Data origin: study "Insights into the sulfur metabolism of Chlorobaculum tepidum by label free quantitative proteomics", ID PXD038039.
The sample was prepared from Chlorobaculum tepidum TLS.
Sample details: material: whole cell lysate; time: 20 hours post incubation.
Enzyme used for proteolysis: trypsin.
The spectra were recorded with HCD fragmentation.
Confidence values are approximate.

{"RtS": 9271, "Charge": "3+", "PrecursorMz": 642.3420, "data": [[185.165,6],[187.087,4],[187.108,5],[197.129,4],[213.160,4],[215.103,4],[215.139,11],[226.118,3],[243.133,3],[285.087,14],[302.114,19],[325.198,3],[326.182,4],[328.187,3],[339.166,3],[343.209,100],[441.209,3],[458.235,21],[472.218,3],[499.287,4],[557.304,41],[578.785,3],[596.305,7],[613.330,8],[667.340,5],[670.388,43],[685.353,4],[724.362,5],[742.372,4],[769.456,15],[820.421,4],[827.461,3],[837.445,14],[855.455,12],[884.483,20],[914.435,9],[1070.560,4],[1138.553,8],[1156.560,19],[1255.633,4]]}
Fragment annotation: 343.209 -> y3 | 670.388 -> y6 | 557.304 -> y5 | 458.235 -> y4 | 884.483 -> y8 | 1156.560 -> b10 | 302.114 -> int(WD) | 769.456 -> y7 | 837.445 -> b8-H2O | 855.455 -> b8 | 215.139 -> a2 | 1138.553 -> b10-H2O | 596.305 -> b5-H2O | 185.165 -> int(VL-CO) | 724.362 -> b7-H2O | 187.108 -> int(DV-CO) | 667.340 -> b6-H2O | 326.182 -> y3-NH3 | 213.160 -> int(VL) | 1255.633 -> b11 | 1070.560 -> y9 | 685.353 -> b6 | 742.372 -> b7 | 215.103 -> int(DV) | 578.785 -> b10^2+ | 325.198 -> y3-H2O | 472.218 -> int(GLWD) | 243.133 -> b2 | 328.187 -> int(DVL) | 827.461 -> a8 | 441.209 -> y4-NH3 | 339.166 -> b3-H2O
Candidate peptides:
- ELNKEAGLWDVLVDPAR | 99%
Calculated monoisotopic mass: 1924.0054 Da
Precursor mass error: -0.7 ppm
Bond coverage: 10 of 16
Protein match: S-adenosylmethionine:tRNA ribosyltransferase-isomerase (queA-2, Q8KCU4)
Protein positions: 86-102